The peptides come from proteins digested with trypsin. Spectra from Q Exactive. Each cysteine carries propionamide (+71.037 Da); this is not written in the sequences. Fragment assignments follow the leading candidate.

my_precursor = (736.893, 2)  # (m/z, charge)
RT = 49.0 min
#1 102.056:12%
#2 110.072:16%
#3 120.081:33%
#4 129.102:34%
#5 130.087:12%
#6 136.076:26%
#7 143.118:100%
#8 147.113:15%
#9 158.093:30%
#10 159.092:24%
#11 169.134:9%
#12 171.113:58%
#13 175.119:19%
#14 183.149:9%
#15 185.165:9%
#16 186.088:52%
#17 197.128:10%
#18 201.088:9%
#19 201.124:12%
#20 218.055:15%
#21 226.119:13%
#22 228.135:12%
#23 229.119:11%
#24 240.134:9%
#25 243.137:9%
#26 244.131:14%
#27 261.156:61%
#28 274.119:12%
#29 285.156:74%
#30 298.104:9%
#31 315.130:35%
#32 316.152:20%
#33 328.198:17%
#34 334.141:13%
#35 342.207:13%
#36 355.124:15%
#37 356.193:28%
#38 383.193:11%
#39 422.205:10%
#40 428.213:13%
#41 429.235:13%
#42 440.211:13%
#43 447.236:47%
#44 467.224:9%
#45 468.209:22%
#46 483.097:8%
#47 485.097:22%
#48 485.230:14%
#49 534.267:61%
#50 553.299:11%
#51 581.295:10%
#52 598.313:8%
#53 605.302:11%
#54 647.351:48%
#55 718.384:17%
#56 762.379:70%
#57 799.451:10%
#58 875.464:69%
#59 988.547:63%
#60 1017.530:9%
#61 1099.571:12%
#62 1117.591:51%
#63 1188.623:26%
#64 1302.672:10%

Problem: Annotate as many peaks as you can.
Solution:
| m/z | ion |
|---|---|
| 102.056 | Imm-E |
| 129.102 | y1-18 |
| 130.087 | y1-17 |
| 143.118 | a2 |
| 147.113 | y1 |
| 158.093 | NA-28 internal |
| 159.092 | Imm-W |
| 171.113 | b2 |
| 186.088 | NA internal |
| 201.088 | AE internal |
| 201.124 | LS internal |
| 228.135 | LN internal |
| 229.119 | LD internal |
| 244.131 | y2-17 |
| 261.156 | y2 |
| 274.119 | SW internal |
| 285.156 | b3 |
| 315.130 | NAE internal |
| 316.152 | DLS internal |
| 328.198 | a4 |
| 356.193 | b4 |
| 428.213 | LNAE internal |
| 429.235 | LDLS internal |
| 447.236 | y3 |
| 467.224 | b5-18 |
| 468.209 | b5-17 |
| 534.267 | y4 |
| 581.295 | b6-17 |
| 647.351 | y5 |
| 762.379 | y6 |
| 875.464 | y7 |
| 988.547 | y8 |
| 1099.571 | y9-18 |
| 1117.591 | y9 |
| 1188.623 | y10 |
| 1302.672 | y11 |

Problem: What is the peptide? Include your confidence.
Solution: GLNAELLDLSWNK 99%

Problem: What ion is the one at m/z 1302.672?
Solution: m/z 1302.672 corresponds to y11, i.e. the last 11 residues (NAELLDLSWNK), charge 1+.

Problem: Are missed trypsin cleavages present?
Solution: Missed sites: 0.